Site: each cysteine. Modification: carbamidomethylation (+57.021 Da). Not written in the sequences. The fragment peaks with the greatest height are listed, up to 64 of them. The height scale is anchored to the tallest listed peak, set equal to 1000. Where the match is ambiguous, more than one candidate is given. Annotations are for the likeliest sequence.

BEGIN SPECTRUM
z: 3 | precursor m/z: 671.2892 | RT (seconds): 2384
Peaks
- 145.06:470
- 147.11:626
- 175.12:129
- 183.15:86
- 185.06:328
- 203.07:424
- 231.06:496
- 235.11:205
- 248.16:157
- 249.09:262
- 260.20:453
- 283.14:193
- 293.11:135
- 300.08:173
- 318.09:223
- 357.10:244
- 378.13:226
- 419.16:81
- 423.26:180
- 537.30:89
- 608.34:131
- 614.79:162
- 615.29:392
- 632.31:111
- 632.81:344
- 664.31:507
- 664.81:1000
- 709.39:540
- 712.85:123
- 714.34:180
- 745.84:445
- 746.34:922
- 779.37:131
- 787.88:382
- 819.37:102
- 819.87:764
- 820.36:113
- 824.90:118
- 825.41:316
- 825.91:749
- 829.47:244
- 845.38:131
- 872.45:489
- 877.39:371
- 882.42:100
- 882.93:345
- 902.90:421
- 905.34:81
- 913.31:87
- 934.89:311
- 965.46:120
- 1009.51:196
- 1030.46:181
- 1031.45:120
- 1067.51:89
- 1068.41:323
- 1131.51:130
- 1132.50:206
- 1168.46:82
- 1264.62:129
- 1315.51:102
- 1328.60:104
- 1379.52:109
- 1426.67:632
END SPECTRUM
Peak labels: {"147.11": "y(1)+", "260.20": "y(2)+", "423.26": "y(3)+", "537.30": "y(4)+", "608.34": "y(5)+", "709.39": "y(6)+", "872.45": "y(7)+", "1009.51": "y(8)+", "1328.60": "y(11)+", "664.81": "y(11)++", "746.34": "y(12)++", "819.87": "y(13)++", "877.39": "y(14)++", "145.06": "b(2)+", "845.38": "y(14)-CH4SO++", "357.10": "b(4)-NH3+"}
Candidates:
1. GSNDFYGM(ox)N(deam)HYTANYIK (90%)
PTMs: oxidation on M8 and deamidation on N9; Precursor error: +2.0 ppm; Bonds covered: 13 of 16; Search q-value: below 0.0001; Protein match: beta-glucosidase (SMACR_02293, A0A8S8ZHS7); Position in protein: 298-314; Precursor neutral mass: 2010.846 Da

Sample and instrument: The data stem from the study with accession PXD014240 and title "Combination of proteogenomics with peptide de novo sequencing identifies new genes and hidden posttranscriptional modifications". Organism of origin: Sordaria macrospora. The sample: strain: R19027 (wild type); genotype: wild type; genome: PRJNA391581; material: mycelium; time: 7 days; medium: BMM liquid medium; method: trypsin digestion, pH 8. Peptides were produced with trypsin as the protease.